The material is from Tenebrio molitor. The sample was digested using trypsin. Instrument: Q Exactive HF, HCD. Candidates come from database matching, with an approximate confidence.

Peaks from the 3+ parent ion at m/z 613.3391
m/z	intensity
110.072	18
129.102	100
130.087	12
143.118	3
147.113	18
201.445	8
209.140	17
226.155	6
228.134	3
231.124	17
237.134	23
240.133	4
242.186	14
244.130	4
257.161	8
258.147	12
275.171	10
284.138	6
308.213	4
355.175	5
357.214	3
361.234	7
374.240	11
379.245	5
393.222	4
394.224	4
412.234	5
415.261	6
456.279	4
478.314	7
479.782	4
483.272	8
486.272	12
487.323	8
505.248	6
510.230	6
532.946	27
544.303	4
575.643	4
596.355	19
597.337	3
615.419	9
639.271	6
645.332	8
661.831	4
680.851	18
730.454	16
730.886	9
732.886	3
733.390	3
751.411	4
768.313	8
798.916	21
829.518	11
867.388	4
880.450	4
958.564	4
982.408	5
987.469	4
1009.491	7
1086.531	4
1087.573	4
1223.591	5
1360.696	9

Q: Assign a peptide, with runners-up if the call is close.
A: LKHVASDEEVDKIVQK
Probability: 99%

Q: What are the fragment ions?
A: 110.072 (H immonium), 129.102 (y1-H2O), 130.087 (y1-NH3), 147.113 (y1), 209.140 (internal HV-CO), 228.134 (internal VQ), 237.134 (internal HV), 242.186 (b2), 244.130 (internal DK), 257.161 (y2-H2O), 258.147 (y2-NH3), 275.171 (y2), 308.213 (y5++), 357.214 (y3-NH3), 361.234 (b3-H2O), 374.240 (y3), 379.245 (b3), 415.261 (y7++), 456.279 (internal VDKI), 478.314 (b4), 479.782 (y8++), 487.323 (y4), 505.248 (b9++), 532.946 (y14+++), 544.303 (y9++), 575.643 (y15+++), 615.419 (y5), 645.332 (y11++), 680.851 (y12++), 732.886 (b13++), 733.390 (b13++ iso1), 751.411 (b7), 798.916 (y14++), 829.518 (y7), 880.450 (b8), 958.564 (y8), 1009.491 (b9), 1223.591 (b11), 1360.696 (y12)